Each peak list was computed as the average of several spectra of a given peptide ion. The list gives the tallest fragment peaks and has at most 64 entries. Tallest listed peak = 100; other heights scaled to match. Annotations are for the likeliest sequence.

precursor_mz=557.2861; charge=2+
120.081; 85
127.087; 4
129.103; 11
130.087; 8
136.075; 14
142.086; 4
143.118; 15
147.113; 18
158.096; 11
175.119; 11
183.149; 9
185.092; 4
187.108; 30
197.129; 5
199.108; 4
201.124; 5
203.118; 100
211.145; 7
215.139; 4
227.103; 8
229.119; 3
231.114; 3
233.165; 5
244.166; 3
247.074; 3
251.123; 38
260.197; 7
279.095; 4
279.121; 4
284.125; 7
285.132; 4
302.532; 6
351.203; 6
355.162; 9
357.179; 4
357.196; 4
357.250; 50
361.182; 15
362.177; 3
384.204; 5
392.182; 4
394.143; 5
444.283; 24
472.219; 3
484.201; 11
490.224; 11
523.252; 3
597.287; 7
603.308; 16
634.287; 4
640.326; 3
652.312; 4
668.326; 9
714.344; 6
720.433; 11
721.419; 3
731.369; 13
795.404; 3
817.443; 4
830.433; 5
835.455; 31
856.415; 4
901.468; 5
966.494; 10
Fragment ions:
Imm-F: 120.08
y3: 357.25
a2: 251.12
y7: 835.46
y4: 444.28
y1: 147.11
Imm-Y: 136.08
y1-H2O: 129.10
y6: 720.43
y8: 966.49
int PL-CO: 183.15
y1-NH3: 130.09
int PL: 211.15
y2: 260.20
int LS: 201.12
b3: 394.14
int SP: 185.09
int DYL: 392.18
y7-H2O: 817.44
int DY: 279.10
int MD: 247.07
Proposed peptide: FMDYLSPLK
Probability: 99%
Modified residues: none
Theoretical neutral mass: 1112.5576 Da
Explained intensity: 48%
Cleavages seen: 7 of 8
Taxon: Escherichia coli

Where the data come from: The sample was obtained from Escherichia coli. Precursors were fragmented using HCD.